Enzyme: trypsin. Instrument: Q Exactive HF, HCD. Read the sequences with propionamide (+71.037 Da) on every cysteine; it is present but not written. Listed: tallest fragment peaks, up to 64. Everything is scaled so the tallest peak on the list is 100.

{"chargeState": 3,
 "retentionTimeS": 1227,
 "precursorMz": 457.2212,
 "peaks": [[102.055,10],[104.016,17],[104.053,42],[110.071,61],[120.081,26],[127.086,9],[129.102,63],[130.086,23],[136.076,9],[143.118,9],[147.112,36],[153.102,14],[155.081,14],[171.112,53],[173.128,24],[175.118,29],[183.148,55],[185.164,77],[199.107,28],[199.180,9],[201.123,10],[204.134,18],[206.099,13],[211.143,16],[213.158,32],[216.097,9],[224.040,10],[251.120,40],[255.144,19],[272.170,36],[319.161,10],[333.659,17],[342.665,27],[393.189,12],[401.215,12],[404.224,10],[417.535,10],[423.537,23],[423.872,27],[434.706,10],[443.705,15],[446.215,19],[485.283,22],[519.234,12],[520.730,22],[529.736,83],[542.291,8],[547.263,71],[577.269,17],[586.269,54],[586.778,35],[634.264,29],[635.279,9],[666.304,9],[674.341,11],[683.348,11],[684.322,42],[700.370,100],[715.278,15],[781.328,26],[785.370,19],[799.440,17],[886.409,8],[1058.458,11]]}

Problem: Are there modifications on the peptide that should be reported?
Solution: No, none to report.

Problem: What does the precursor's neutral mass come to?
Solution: 1368.642 Da [(m/z − 1.00728) × 3].

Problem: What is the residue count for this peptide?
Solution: It contains 12 residues.

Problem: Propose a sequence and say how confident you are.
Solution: TPLGDTTHTCPR 99%

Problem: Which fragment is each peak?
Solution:
175.118: y1 +R
272.170: y2 +P
446.215: y3 +C
547.263: y4 +T
684.322: y5 +H
342.665: y5^2
785.370: y6 +T
393.189: y6^2
886.409: y7 +T
1058.458: y9 +GD
529.736: y9^2
423.537: y11^3 +PL
199.107: b2 +TP
255.144: y2-17
666.304: y5-18
333.659: y5-18^2
434.706: y7-18^2
520.730: y9-18^2
577.269: y10-18^2
171.112: a2
110.071: H immonium
423.872: y11^3 13C